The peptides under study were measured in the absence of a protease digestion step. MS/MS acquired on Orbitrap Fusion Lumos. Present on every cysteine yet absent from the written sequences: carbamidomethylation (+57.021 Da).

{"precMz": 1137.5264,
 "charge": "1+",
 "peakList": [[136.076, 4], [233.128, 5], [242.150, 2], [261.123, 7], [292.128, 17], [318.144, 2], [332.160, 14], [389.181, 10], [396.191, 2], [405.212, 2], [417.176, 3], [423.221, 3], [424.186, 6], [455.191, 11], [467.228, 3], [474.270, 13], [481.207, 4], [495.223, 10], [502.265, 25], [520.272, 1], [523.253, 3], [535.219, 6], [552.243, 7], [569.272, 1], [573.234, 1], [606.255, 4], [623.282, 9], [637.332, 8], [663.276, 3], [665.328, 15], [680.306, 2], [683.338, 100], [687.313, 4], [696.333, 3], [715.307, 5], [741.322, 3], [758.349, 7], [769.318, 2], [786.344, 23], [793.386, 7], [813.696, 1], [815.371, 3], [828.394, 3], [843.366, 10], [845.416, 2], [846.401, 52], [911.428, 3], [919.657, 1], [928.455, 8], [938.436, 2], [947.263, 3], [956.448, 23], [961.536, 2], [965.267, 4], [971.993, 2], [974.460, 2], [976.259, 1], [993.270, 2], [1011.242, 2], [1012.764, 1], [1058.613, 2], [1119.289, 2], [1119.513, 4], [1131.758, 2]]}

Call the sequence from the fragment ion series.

The precursor m/z of 1137.5264 at charge 1+ translates to a neutral mass of 1136.519 Da.

The y-ion series, read from the C-terminus, with a start of 19.018 (water plus a proton):
y(n) 423.221: +404.203 = residues not identified by this step
y(n) 683.338: +260.117 = tentatively L/I + M(+15.99), or P + Y, order unknown
y(n) 846.401: +163.063 = Y
y(n) 974.460: +128.059 = Q
The whole peptide (MH+) lies 163.07 above the last y ion, matching Y

b ions read from the N-terminal end; the starting point is a proton (1.007):
b2 292.128: +291.121 = tentatively Q + Y, order unknown
b3 455.191: +163.063 = Y
b4 552.243: +97.052 = P
b5 715.307: +163.064 = Y
b6 786.344: +71.037 = A
b7 843.366: +57.022 = G
b8 956.448: +113.082 = L/I
The last b ion falls 163.07 short of MH+ minus water, which corresponds to Y

The assignment is YQYPYAGLY, and calculation gives its mass as 1136.518 Da. Note that the steps do not separate L from I.

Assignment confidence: 0.99
Peak assignments: {"136.076": "Y immonium", "233.128": "int(YP-28)", "242.150": "int(AGL)", "261.123": "int(YP)", "292.128": "b2", "332.160": "int(PYA)", "389.181": "int(QYP)", "405.212": "y4-18", "423.221": "y4", "424.186": "int(YPY)", "455.191": "b3", "495.223": "int(YPYA)", "502.265": "int(PYAGL)", "535.219": "b4-17", "552.243": "b4", "683.338": "y6", "687.313": "a5", "715.307": "b5", "758.349": "a6", "769.318": "b6-17", "786.344": "b6", "815.371": "a7", "843.366": "b7", "846.401": "y7", "928.455": "a8", "938.436": "b8-18", "956.448": "b8", "974.460": "y8", "1119.513": "prec-18"}